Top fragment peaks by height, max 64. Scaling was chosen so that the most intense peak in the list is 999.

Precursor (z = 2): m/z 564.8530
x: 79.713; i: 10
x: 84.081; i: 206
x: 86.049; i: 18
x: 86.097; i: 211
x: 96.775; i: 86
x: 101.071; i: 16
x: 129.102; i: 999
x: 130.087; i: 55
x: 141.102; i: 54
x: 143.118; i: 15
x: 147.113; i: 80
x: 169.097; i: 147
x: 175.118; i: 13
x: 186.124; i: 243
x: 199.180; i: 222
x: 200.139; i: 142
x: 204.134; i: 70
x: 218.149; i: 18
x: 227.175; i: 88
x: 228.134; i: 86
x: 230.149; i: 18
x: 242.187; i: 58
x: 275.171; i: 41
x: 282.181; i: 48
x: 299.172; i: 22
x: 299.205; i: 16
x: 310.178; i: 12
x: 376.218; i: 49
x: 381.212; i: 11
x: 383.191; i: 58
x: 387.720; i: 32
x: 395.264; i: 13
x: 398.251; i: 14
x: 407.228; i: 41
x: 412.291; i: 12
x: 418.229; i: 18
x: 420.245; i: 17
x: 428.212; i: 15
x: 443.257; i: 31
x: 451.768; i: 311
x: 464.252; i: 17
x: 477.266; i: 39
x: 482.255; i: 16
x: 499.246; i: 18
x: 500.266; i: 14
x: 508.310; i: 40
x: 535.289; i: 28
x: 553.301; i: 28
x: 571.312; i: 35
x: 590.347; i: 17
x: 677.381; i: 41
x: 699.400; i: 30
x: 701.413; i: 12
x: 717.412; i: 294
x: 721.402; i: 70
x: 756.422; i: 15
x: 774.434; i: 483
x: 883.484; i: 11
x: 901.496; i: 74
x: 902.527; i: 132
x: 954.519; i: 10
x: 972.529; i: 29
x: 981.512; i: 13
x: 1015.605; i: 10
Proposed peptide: unidentified
Precursor neutral mass: 1127.691 Da

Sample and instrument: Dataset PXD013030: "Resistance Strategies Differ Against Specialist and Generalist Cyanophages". Proteins extracted in 2% SDC with sonication, reduced, alkylated and digested twice with trypsin, desalted on C18 tips; label-free reverse-phase nanoLC (180 min gradient) on a Q Exactive Plus, positive mode, top-10 HCD. Recorded for this sample: organism: Synechococcus; treatment: cyanophage infection. Proteins were subjected to digestion with trypsin. Fragmentation technique: HCD.